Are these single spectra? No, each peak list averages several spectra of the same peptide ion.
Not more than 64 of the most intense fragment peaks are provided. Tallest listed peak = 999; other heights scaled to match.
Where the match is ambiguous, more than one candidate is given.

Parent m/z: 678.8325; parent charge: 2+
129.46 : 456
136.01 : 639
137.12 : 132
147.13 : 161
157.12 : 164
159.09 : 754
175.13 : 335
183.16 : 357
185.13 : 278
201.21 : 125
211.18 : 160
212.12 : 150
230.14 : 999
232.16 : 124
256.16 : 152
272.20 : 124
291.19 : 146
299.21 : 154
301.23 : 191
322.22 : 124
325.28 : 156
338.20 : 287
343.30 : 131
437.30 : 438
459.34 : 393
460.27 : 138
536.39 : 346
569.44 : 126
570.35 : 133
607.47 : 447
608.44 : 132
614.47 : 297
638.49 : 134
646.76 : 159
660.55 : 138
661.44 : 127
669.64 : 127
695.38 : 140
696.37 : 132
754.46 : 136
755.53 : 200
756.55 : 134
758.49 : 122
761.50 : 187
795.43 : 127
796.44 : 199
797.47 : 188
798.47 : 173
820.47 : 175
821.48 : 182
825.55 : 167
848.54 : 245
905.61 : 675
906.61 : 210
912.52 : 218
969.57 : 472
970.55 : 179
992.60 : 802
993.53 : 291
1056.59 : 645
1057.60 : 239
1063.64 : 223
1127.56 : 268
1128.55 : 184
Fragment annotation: 175.13 y1+ | 338.20 y2+ | 437.30 y3+ | 536.39 y4+ | 607.47 y5+ | 825.55 y7+ | 912.52 y8+ | 969.57 y9+ | 1056.59 y10+ | 1127.56 y11+ | 159.09 b2+ | 230.14 b3+ | 301.23 b4+ | 821.48 b10+ | 157.12 y1-H2O+ | 136.01 imm(Y) | 608.44 y5+ isotope | 970.55 y9+ isotope | 1057.60 y10+ isotope | 1128.55 y11+ isotope
Assignment: TGAASGSM[Oxidation]AAVVYR
Estimated confidence: confident, 99%
Elemental formula: C56H93N17O20S
Explained intensity: 45%
Bonds covered: 11 of 13
Residues whose order the peaks leave open: T1-G2, M8-A9

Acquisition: The sample under study is from Zea mays. Note that fragmentation was by HCD. The fragment scans are low resolution (about ±0.5 m/z).